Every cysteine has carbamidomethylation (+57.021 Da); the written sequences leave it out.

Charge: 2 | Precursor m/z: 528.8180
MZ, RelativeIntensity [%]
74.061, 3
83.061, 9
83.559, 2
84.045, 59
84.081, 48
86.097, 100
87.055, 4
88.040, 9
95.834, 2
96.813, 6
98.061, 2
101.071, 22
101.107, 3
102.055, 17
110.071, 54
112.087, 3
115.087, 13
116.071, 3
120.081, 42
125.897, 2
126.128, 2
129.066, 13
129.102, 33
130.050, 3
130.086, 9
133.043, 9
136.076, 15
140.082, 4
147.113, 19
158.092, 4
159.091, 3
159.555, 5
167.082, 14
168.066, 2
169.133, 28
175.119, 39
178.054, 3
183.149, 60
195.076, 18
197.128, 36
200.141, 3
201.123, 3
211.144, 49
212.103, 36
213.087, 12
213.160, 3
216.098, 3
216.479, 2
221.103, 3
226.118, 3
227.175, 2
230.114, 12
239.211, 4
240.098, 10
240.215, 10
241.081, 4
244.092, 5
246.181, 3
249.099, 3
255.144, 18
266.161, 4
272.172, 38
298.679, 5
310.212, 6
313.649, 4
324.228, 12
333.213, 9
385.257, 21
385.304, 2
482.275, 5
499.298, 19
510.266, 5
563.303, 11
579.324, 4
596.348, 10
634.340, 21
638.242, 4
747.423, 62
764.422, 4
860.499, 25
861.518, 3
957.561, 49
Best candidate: VPLLATESVK, 0.99
Modifications: none | Theoretical neutral mass: 1055.6227 Da | Protein match: Trans-Golgi network integral membrane protein 2 (TGOLN2, O43493) | Stretches of unproven order: T6-E7
Peak identities: 147.113: y1+; 246.181: y2+; 333.213: y3+; 563.303: y5+; 634.340: y6+; 747.423: y7+; 957.561: y9+; 197.128: b2+; 310.212: b3+; 129.102: y1-H2O+; 130.086: y1-NH3+; 169.133: a2+; 324.228: internal PLL; 74.061: imm T; 84.045: imm E-H2O; 84.081: imm K-NH3; 86.097: imm L/I; 101.107: imm K; 102.055: imm E

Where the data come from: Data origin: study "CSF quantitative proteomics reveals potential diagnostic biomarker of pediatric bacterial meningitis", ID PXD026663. Species sampled: Homo sapiens. The peptides come from proteins digested with trypsin. The measurements were made on Q Exactive. Note that fragments of known charge are reported as if singly charged.